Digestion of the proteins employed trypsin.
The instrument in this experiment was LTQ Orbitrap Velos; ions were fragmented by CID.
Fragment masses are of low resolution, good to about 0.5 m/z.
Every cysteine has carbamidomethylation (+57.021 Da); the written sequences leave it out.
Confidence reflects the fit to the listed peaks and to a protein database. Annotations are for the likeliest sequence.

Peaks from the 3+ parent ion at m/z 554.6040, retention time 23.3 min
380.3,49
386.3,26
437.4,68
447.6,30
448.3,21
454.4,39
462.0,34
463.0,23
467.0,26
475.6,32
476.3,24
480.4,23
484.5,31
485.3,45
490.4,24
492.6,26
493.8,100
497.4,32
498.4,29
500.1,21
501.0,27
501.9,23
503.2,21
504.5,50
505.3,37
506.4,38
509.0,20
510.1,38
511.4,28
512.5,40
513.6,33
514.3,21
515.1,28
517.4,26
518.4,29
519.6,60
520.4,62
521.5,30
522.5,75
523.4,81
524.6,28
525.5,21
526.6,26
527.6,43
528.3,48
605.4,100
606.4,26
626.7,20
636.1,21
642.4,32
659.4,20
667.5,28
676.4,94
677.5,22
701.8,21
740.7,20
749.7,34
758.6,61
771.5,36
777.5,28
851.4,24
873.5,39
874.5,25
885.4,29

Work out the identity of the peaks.
605.4 y5; 676.4 y6 +A; 777.5 y7 +T; 528.3 b5; 642.4 b6 +N; 771.5 b7 +E; 386.3 b7 2+; 885.4 b8 +N; 493.8 b9 2+ +T; 758.6 b14 2+; 659.4 y6-NH3; 606.4 y5 M+1; 677.5 y6 M+1

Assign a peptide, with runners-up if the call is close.
KNIGDNENTATEVEK
Reliability: high